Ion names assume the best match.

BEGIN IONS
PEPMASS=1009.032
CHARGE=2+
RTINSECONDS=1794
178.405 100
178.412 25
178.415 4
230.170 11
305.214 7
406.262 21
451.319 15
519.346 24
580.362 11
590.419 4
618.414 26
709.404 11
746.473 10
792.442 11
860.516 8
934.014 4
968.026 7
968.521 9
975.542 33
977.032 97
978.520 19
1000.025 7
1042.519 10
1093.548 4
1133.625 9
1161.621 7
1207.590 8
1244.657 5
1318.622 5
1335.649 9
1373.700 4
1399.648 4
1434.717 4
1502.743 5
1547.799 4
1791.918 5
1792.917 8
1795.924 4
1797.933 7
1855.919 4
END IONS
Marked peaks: y(1) 451.319, y(2) 580.362, y(3) 709.404, y(5) 1042.519, y(8) 1399.648, b(1) 406.262, b(2) 519.346, b(3) 618.414, b(4) 746.473, b(5) 860.516, b(6) 975.542, b(7) 1161.621, y(4)-CH4SO 792.442, y(5)-CH4SO 978.520, y(6)-CH4SO 1093.548, y(7)-CH4SO 1207.590, y(8)-CH4SO 1335.649, y(9)-CH4SO 1434.717, y(10)-CH4SO 1547.799, b(8)-CH4SO 1244.657, b(9)-CH4SO 1373.700, b(10)-CH4SO 1502.743, a(3) 590.419, a(7) 1133.625, precursor-CH4SO^2 977.032, precursor-H2O^2 1000.025, intact tag 305.214
Suggested sequence: (+304.21)-TLVQNDWM(+15.99)EEK(+304.21)
P(correct): 99%
Modifications: a TMTpro tag on the N-terminus, oxidation on M8 and a TMTpro tag on K11 | Calculated mass: 2016.0483 Da | Matched intensity: 66% | Cleavages seen: 10 of 10 | From protein: ATP-dependent DNA helicase Q5 (RECQL5, O94762) | Stretches of unproven order: none

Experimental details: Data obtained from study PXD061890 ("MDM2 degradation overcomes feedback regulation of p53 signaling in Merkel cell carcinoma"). This sample is of Homo sapiens origin. The protein sample was treated with trypsin for digestion. Acquisition details: instrument Orbitrap Fusion Lumos, fragmentation HCD.